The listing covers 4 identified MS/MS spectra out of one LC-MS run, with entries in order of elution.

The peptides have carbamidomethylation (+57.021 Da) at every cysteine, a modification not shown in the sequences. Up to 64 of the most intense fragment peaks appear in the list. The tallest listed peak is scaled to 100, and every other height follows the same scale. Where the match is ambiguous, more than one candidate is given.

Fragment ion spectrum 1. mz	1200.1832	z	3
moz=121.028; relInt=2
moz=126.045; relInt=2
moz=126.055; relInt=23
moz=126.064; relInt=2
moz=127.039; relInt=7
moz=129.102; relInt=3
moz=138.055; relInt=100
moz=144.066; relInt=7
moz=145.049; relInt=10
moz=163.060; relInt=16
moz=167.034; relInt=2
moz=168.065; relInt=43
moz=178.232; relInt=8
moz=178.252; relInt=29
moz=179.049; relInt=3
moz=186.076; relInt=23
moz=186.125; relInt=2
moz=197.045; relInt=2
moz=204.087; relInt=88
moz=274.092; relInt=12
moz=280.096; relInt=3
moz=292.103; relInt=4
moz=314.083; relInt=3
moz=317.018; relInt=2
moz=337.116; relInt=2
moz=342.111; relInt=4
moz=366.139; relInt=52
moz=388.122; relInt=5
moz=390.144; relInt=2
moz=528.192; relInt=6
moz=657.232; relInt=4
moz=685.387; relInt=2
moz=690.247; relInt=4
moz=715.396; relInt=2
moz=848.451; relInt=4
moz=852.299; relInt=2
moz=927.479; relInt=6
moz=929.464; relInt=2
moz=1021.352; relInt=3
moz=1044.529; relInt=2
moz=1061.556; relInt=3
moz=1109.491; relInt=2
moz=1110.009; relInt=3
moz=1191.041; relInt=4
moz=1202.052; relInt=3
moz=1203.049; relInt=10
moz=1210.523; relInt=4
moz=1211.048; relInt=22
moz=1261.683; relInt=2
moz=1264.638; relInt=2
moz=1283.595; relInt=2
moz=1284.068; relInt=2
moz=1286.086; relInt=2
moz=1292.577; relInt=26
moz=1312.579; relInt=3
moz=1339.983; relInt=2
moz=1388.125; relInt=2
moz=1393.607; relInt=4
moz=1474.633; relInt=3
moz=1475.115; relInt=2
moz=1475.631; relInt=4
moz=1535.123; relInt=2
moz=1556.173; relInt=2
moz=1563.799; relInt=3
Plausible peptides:
#1 STGKPTLYNVSLVM(+15.99)SDTAGTCY carrying about 1216 Da of N-glycan of unsettled composition, taking the precursor as the M+1 isotope peak (highly likely)
Observed mass: 3597.528 Da
Explained peaks:
moz=121.028; relInt=2; ann=unknown
moz=126.045; relInt=2; ann=unknown
moz=126.055; relInt=23; ann=unknown
moz=126.064; relInt=2; ann=unknown
moz=127.039; relInt=7; ann=unknown
moz=129.102; relInt=3; ann=unknown
moz=138.055; relInt=100; ann=oxonium HexNAc fragment
moz=144.066; relInt=7; ann=oxonium HexNAc fragment
moz=145.049; relInt=10; ann=unknown
moz=163.060; relInt=16; ann=unknown
moz=167.034; relInt=2; ann=unknown
moz=168.065; relInt=43; ann=oxonium HexNAc-2H2O
moz=178.232; relInt=8; ann=unknown
moz=178.252; relInt=29; ann=unknown
moz=179.049; relInt=3; ann=unknown
moz=186.076; relInt=23; ann=oxonium HexNAc-H2O
moz=186.125; relInt=2; ann=internal-GK
moz=197.045; relInt=2; ann=unknown
moz=204.087; relInt=88; ann=oxonium HexNAc
moz=274.092; relInt=12; ann=unknown
moz=280.096; relInt=3; ann=unknown
moz=292.103; relInt=4; ann=unknown
moz=314.083; relInt=3; ann=unknown
moz=317.018; relInt=2; ann=unknown
moz=337.116; relInt=2; ann=unknown
moz=342.111; relInt=4; ann=y2
moz=366.139; relInt=52; ann=oxonium HexHexNAc
moz=388.122; relInt=5; ann=unknown
moz=390.144; relInt=2; ann=internal-AGTC
moz=528.192; relInt=6; ann=oxonium Hex2HexNAc
moz=657.232; relInt=4; ann=unknown
moz=685.387; relInt=2; ann=b7
moz=690.247; relInt=4; ann=unknown
moz=715.396; relInt=2; ann=unknown
moz=848.451; relInt=4; ann=b8
moz=852.299; relInt=2; ann=unknown
moz=927.479; relInt=6; ann=unknown
moz=929.464; relInt=2; ann=unknown
moz=1021.352; relInt=3; ann=y9
moz=1044.529; relInt=2; ann=b10-NH3
moz=1061.556; relInt=3; ann=b10
moz=1109.491; relInt=2; ann=unknown
moz=1110.009; relInt=3; ann=unknown
moz=1191.041; relInt=4; ann=Y0++
moz=1202.052; relInt=3; ann=unknown
moz=1203.049; relInt=10; ann=unknown
moz=1210.523; relInt=4; ann=unknown
moz=1211.048; relInt=22; ann=unknown
moz=1261.683; relInt=2; ann=b12
moz=1264.638; relInt=2; ann=unknown
moz=1283.595; relInt=2; ann=unknown
moz=1284.068; relInt=2; ann=unknown
moz=1286.086; relInt=2; ann=unknown
moz=1292.577; relInt=26; ann=Y1++
moz=1312.579; relInt=3; ann=unknown
moz=1339.983; relInt=2; ann=unknown
moz=1388.125; relInt=2; ann=unknown
moz=1393.607; relInt=4; ann=unknown
moz=1474.633; relInt=3; ann=unknown
moz=1475.115; relInt=2; ann=unknown
moz=1475.631; relInt=4; ann=unknown
moz=1535.123; relInt=2; ann=unknown
moz=1556.173; relInt=2; ann=Y4++
moz=1563.799; relInt=3; ann=unknown

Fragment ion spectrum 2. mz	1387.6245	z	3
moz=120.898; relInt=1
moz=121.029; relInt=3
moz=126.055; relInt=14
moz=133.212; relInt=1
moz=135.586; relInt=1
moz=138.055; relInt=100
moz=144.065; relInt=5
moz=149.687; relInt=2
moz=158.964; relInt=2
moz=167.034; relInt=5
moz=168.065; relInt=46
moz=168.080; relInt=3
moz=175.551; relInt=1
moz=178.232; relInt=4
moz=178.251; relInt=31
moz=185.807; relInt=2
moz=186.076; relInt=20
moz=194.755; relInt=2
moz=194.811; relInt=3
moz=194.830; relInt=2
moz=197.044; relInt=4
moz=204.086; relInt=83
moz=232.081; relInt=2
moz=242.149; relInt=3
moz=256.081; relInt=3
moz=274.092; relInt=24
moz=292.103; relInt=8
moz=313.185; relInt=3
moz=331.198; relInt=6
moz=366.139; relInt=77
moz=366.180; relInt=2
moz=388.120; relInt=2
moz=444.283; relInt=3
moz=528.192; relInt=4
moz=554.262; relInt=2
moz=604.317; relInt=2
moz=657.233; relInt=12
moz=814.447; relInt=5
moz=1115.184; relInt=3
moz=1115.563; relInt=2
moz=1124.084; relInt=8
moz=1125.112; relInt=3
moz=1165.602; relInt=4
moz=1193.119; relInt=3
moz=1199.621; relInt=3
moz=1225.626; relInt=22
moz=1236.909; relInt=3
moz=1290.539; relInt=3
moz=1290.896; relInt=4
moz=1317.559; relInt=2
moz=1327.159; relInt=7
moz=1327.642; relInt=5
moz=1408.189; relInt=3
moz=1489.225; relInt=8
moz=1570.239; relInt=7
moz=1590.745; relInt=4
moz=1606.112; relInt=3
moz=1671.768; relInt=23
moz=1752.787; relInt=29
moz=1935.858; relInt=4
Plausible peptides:
#1 LQAPLN(+1913.68)YTEFQKPICLPSK (highly likely)
Modified residues: an N-glycan of composition HexNAc4Hex5NeuAc1 on N6 | Matched intensity: 71% | Backbone bonds with an ion: 6 of 18 | Observed mass: 4159.852 Da | Order not shown by the fragments: L1-Q2, P4-K12, P13-I14, P17-K19
Explained peaks:
moz=120.898; relInt=1; ann=unknown
moz=121.029; relInt=3; ann=unknown
moz=126.055; relInt=14; ann=unknown
moz=133.212; relInt=1; ann=unknown
moz=135.586; relInt=1; ann=unknown
moz=138.055; relInt=100; ann=oxonium HexNAc fragment
moz=144.065; relInt=5; ann=oxonium HexNAc fragment
moz=149.687; relInt=2; ann=unknown
moz=158.964; relInt=2; ann=unknown
moz=167.034; relInt=5; ann=unknown
moz=168.065; relInt=46; ann=oxonium HexNAc-2H2O
moz=168.080; relInt=3; ann=unknown
moz=175.551; relInt=1; ann=unknown
moz=178.232; relInt=4; ann=unknown
moz=178.251; relInt=31; ann=unknown
moz=185.807; relInt=2; ann=unknown
moz=186.076; relInt=20; ann=oxonium HexNAc-H2O
moz=194.755; relInt=2; ann=unknown
moz=194.811; relInt=3; ann=unknown
moz=194.830; relInt=2; ann=unknown
moz=197.044; relInt=4; ann=unknown
moz=204.086; relInt=83; ann=oxonium HexNAc
moz=232.081; relInt=2; ann=unknown
moz=242.149; relInt=3; ann=b2
moz=256.081; relInt=3; ann=unknown
moz=274.092; relInt=24; ann=oxonium NeuAc-H2O
moz=292.103; relInt=8; ann=oxonium NeuAc
moz=313.185; relInt=3; ann=b3
moz=331.198; relInt=6; ann=y3
moz=366.139; relInt=77; ann=oxonium HexHexNAc
moz=366.180; relInt=2; ann=unknown
moz=388.120; relInt=2; ann=unknown
moz=444.283; relInt=3; ann=y4
moz=528.192; relInt=4; ann=oxonium Hex2HexNAc
moz=554.262; relInt=2; ann=unknown
moz=604.317; relInt=2; ann=y5
moz=657.233; relInt=12; ann=oxonium HexHexNAcNeuAc
moz=814.447; relInt=5; ann=y7
moz=1115.184; relInt=3; ann=unknown
moz=1115.563; relInt=2; ann=unknown
moz=1124.084; relInt=8; ann=Y0++
moz=1125.112; relInt=3; ann=unknown
moz=1165.602; relInt=4; ann=unknown
moz=1193.119; relInt=3; ann=unknown
moz=1199.621; relInt=3; ann=unknown
moz=1225.626; relInt=22; ann=Y1++
moz=1236.909; relInt=3; ann=unknown
moz=1290.539; relInt=3; ann=unknown
moz=1290.896; relInt=4; ann=unknown
moz=1317.559; relInt=2; ann=unknown
moz=1327.159; relInt=7; ann=Y2++
moz=1327.642; relInt=5; ann=unknown
moz=1408.189; relInt=3; ann=Y3++
moz=1489.225; relInt=8; ann=Y4++
moz=1570.239; relInt=7; ann=Y5++
moz=1590.745; relInt=4; ann=unknown
moz=1606.112; relInt=3; ann=unknown
moz=1671.768; relInt=23; ann=unknown
moz=1752.787; relInt=29; ann=unknown
moz=1935.858; relInt=4; ann=unknown

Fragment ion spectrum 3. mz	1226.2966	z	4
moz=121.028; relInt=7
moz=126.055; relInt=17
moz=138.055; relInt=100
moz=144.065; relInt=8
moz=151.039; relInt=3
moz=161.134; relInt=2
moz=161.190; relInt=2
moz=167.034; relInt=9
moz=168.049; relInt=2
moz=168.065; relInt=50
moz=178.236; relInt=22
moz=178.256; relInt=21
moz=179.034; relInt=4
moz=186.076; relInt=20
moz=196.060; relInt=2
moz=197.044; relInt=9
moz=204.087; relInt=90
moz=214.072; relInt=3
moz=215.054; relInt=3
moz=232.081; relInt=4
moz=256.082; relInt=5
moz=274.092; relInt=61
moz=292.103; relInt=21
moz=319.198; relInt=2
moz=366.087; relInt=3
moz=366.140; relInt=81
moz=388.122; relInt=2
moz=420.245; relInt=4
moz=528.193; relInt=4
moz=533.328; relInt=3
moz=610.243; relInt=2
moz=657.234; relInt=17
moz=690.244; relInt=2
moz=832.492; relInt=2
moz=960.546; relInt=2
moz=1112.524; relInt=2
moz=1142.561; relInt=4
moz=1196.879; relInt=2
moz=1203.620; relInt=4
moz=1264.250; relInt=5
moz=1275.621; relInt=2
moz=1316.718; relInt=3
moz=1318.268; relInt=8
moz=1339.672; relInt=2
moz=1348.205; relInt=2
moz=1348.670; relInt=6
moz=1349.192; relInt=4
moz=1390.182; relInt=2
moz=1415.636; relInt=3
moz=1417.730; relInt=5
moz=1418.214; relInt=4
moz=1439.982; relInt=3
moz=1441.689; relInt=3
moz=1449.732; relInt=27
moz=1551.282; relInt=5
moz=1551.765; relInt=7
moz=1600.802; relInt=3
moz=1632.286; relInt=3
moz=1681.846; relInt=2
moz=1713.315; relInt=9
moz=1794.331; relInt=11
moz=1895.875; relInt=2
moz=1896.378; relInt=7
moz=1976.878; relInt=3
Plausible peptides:
#1 M(+15.99)VSHHN(+2204.77)LTTGATLINEQWLLTTAK at M+2 (highly likely)
Modified residues: oxidation on M1 and an N-glycan of composition HexNAc4Hex5NeuAc2 on N6 | Matched intensity: 73% | Backbone bonds with an ion: 7 of 23 | Observed mass: 4901.157 Da (M+2 peak) | Order not shown by the fragments: M1-L13, N15-E16, W18-L19, T22-K24
Explained peaks:
moz=121.028; relInt=7; ann=unknown
moz=126.055; relInt=17; ann=unknown
moz=138.055; relInt=100; ann=oxonium HexNAc fragment
moz=144.065; relInt=8; ann=oxonium HexNAc fragment
moz=151.039; relInt=3; ann=unknown
moz=161.134; relInt=2; ann=unknown
moz=161.190; relInt=2; ann=unknown
moz=167.034; relInt=9; ann=unknown
moz=168.049; relInt=2; ann=unknown
moz=168.065; relInt=50; ann=oxonium HexNAc-2H2O
moz=178.236; relInt=22; ann=unknown
moz=178.256; relInt=21; ann=unknown
moz=179.034; relInt=4; ann=unknown
moz=186.076; relInt=20; ann=oxonium HexNAc-H2O
moz=196.060; relInt=2; ann=unknown
moz=197.044; relInt=9; ann=unknown
moz=204.087; relInt=90; ann=oxonium HexNAc
moz=214.072; relInt=3; ann=unknown
moz=215.054; relInt=3; ann=unknown
moz=232.081; relInt=4; ann=unknown
moz=256.082; relInt=5; ann=unknown
moz=274.092; relInt=61; ann=oxonium NeuAc-H2O
moz=292.103; relInt=21; ann=oxonium NeuAc
moz=319.198; relInt=2; ann=y3
moz=366.087; relInt=3; ann=unknown
moz=366.140; relInt=81; ann=oxonium HexHexNAc
moz=388.122; relInt=2; ann=unknown
moz=420.245; relInt=4; ann=y4
moz=528.193; relInt=4; ann=oxonium Hex2HexNAc
moz=533.328; relInt=3; ann=y5
moz=610.243; relInt=2; ann=unknown
moz=657.234; relInt=17; ann=oxonium HexHexNAcNeuAc
moz=690.244; relInt=2; ann=unknown
moz=832.492; relInt=2; ann=y7
moz=960.546; relInt=2; ann=y8
moz=1112.524; relInt=2; ann=unknown
moz=1142.561; relInt=4; ann=Y4+++
moz=1196.879; relInt=2; ann=unknown
moz=1203.620; relInt=4; ann=y10
moz=1264.250; relInt=5; ann=unknown
moz=1275.621; relInt=2; ann=unknown
moz=1316.718; relInt=3; ann=y11
moz=1318.268; relInt=8; ann=unknown
moz=1339.672; relInt=2; ann=unknown
moz=1348.205; relInt=2; ann=Y0++
moz=1348.670; relInt=6; ann=unknown
moz=1349.192; relInt=4; ann=unknown
moz=1390.182; relInt=2; ann=unknown
moz=1415.636; relInt=3; ann=unknown
moz=1417.730; relInt=5; ann=unknown
moz=1418.214; relInt=4; ann=unknown
moz=1439.982; relInt=3; ann=unknown
moz=1441.689; relInt=3; ann=unknown
moz=1449.732; relInt=27; ann=Y1++
moz=1551.282; relInt=5; ann=Y2++
moz=1551.765; relInt=7; ann=unknown
moz=1600.802; relInt=3; ann=unknown
moz=1632.286; relInt=3; ann=Y3++
moz=1681.846; relInt=2; ann=unknown
moz=1713.315; relInt=9; ann=Y4++
moz=1794.331; relInt=11; ann=Y5++
moz=1895.875; relInt=2; ann=unknown
moz=1896.378; relInt=7; ann=unknown
moz=1976.878; relInt=3; ann=unknown

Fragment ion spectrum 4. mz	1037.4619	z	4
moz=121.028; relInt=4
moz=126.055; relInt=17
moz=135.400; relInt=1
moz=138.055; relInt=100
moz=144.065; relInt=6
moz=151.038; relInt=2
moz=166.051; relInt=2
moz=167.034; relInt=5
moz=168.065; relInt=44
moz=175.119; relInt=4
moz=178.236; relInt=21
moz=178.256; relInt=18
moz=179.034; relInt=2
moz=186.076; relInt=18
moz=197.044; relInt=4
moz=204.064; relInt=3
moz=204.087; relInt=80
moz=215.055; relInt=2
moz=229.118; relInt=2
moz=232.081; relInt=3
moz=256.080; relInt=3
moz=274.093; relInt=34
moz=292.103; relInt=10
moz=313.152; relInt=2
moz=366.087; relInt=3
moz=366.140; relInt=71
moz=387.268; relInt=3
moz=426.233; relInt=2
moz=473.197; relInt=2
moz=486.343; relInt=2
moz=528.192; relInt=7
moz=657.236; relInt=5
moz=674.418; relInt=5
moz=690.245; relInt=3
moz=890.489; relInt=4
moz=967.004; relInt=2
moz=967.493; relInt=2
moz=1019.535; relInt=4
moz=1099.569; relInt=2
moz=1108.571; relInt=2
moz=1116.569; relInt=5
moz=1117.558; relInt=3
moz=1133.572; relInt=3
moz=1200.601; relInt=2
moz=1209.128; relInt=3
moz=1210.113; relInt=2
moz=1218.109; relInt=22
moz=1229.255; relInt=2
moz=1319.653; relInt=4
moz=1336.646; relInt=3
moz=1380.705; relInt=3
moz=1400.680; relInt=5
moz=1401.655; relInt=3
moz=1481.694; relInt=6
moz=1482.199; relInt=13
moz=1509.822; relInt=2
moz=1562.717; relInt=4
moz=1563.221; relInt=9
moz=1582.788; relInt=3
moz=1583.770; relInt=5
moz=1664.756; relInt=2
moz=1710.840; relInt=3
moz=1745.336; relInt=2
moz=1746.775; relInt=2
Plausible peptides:
#1 LDAPTNLQFVN(+1913.68)ETDSTVLVR at M+1 (highly likely)
Modified residues: an N-glycan of composition HexNAc4Hex5NeuAc1 on N11 | Matched intensity: 78% | Backbone bonds with an ion: 9 of 19 | Observed mass: 4145.818 Da (M+1 peak) | Order not shown by the fragments: L1-D2, P4-V10, T13-D14, S15-T16, L18-V19
Explained peaks:
moz=121.028; relInt=4; ann=unknown
moz=126.055; relInt=17; ann=unknown
moz=135.400; relInt=1; ann=unknown
moz=138.055; relInt=100; ann=oxonium HexNAc fragment
moz=144.065; relInt=6; ann=oxonium HexNAc fragment
moz=151.038; relInt=2; ann=unknown
moz=166.051; relInt=2; ann=unknown
moz=167.034; relInt=5; ann=unknown
moz=168.065; relInt=44; ann=oxonium HexNAc-2H2O
moz=175.119; relInt=4; ann=y1
moz=178.236; relInt=21; ann=unknown
moz=178.256; relInt=18; ann=unknown
moz=179.034; relInt=2; ann=unknown
moz=186.076; relInt=18; ann=oxonium HexNAc-H2O
moz=197.044; relInt=4; ann=unknown
moz=204.064; relInt=3; ann=unknown
moz=204.087; relInt=80; ann=oxonium HexNAc
moz=215.055; relInt=2; ann=unknown
moz=229.118; relInt=2; ann=b2
moz=232.081; relInt=3; ann=unknown
moz=256.080; relInt=3; ann=unknown
moz=274.093; relInt=34; ann=oxonium NeuAc-H2O
moz=292.103; relInt=10; ann=oxonium NeuAc
moz=313.152; relInt=2; ann=internal-PTN
moz=366.087; relInt=3; ann=unknown
moz=366.140; relInt=71; ann=oxonium HexHexNAc
moz=387.268; relInt=3; ann=y3
moz=426.233; relInt=2; ann=internal-PTNL
moz=473.197; relInt=2; ann=unknown
moz=486.343; relInt=2; ann=y4
moz=528.192; relInt=7; ann=oxonium Hex2HexNAc
moz=657.236; relInt=5; ann=oxonium HexHexNAcNeuAc
moz=674.418; relInt=5; ann=y6
moz=690.245; relInt=3; ann=unknown
moz=890.489; relInt=4; ann=y8
moz=967.004; relInt=2; ann=y17++
moz=967.493; relInt=2; ann=unknown
moz=1019.535; relInt=4; ann=y9
moz=1099.569; relInt=2; ann=b10
moz=1108.571; relInt=2; ann=unknown
moz=1116.569; relInt=5; ann=y10-NH3
moz=1117.558; relInt=3; ann=unknown
moz=1133.572; relInt=3; ann=y10
moz=1200.601; relInt=2; ann=unknown
moz=1209.128; relInt=3; ann=unknown
moz=1210.113; relInt=2; ann=unknown
moz=1218.109; relInt=22; ann=Y1++
moz=1229.255; relInt=2; ann=unknown
moz=1319.653; relInt=4; ann=Y2++
moz=1336.646; relInt=3; ann=unknown
moz=1380.705; relInt=3; ann=unknown
moz=1400.680; relInt=5; ann=Y3++
moz=1401.655; relInt=3; ann=unknown
moz=1481.694; relInt=6; ann=Y4++
moz=1482.199; relInt=13; ann=Y4++ iso1
moz=1509.822; relInt=2; ann=unknown
moz=1562.717; relInt=4; ann=Y5++
moz=1563.221; relInt=9; ann=Y5++ iso1
moz=1582.788; relInt=3; ann=unknown
moz=1583.770; relInt=5; ann=unknown
moz=1664.756; relInt=2; ann=unknown
moz=1710.840; relInt=3; ann=unknown
moz=1745.336; relInt=2; ann=unknown
moz=1746.775; relInt=2; ann=unknown

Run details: The material is from Homo sapiens. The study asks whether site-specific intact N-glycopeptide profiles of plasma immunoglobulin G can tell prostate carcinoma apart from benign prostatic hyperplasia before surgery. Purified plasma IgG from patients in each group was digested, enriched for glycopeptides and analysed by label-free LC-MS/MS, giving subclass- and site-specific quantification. Sample details: material: blood plasma, purified IgG; clinical group: benign prostatic hyperplasia; extract: HILIC N-glycopeptide enrichment. Proteolytic enzyme: trypsin. Spectra were acquired by HCD fragmentation; the instrument was Orbitrap Fusion Lumos.